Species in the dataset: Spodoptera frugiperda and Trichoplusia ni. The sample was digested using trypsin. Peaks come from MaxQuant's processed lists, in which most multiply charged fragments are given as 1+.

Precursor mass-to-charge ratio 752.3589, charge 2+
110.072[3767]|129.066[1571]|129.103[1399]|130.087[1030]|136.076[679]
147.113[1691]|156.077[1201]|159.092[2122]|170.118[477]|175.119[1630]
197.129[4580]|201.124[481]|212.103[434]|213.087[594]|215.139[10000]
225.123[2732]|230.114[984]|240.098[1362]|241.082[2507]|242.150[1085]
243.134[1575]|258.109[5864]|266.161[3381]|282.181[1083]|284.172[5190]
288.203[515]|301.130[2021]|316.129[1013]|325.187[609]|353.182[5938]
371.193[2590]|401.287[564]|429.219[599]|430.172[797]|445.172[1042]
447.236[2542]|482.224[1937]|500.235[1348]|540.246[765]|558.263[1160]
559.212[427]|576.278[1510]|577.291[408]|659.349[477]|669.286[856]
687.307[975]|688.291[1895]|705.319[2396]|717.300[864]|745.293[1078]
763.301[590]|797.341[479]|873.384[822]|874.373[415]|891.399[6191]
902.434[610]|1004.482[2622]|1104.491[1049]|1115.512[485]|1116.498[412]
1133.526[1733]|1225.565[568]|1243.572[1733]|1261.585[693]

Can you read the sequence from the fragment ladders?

The precursor appears at m/z 752.3589 with charge 2+; its neutral mass is 1502.703 Da.

The y series goes from the C-terminus, and its starting value is water plus a proton (19.018):
y1 147.113: +128.095 = K
y2 284.172: +137.059 = H
y3 447.236: +163.064 = Y
y4 576.278: +129.042 = E
y5 705.319: +129.041 = E
y6 891.399: +186.080 = W
y7 1004.482: +113.083 = L/I
y8 1133.526: +129.044 = E
y9 1261.585: +128.059 = Q
From the end of the y ladder to the whole peptide (MH+): 242.13 = a gap that fits E + L/I, or K + N (order open)

Starting from a proton (1.007), the b series reads from the N-terminus:
b2 243.134: +242.127 = a gap that fits E + L/I, or K + N (order open)
b3 371.193: +128.059 = Q
b4 500.235: +129.042 = E

Sequence with mass gaps: {242.127}QELWEEYHK. Mass does not tell L from I, so L stands for either.

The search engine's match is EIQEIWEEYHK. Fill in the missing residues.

242.127 Da is EI, whose residues add up to 242.127.
The whole peptide comes to 1502.704 Da, against 1502.703 measured.

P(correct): 99%
Fragment ions: 215.139 a2 | 891.399 y6 | 353.182 b3-H2O | 258.109 internal QE | 284.172 y2 | 110.072 imm. H | 266.161 y2-H2O | 225.123 b2-H2O | 1004.482 y7 | 371.193 b3 | 447.236 y3 | 705.319 y5 | 159.092 imm. W | 301.130 internal YH | 482.224 b4-H2O | 688.291 y5-NH3 | 1133.526 y8 | 1243.572 y9-H2O | 147.113 y1 | 243.134 b2 | 576.278 y4 | 129.103 y1-H2O | 240.098 internal QE-H2O | 500.235 b4 | 558.263 y4-H2O | 242.150 internal IQ | 445.172 internal WEE | 130.087 y1-NH3 | 316.129 internal WE | 230.114 internal QE-CO | 687.307 y5-H2O | 873.384 y6-H2O | 430.172 internal EYH | 1261.585 y9 | 136.076 imm. Y | 1115.512 y8-H2O | 559.212 internal EEYH | 874.373 y6-NH3 | 1116.498 y8-NH3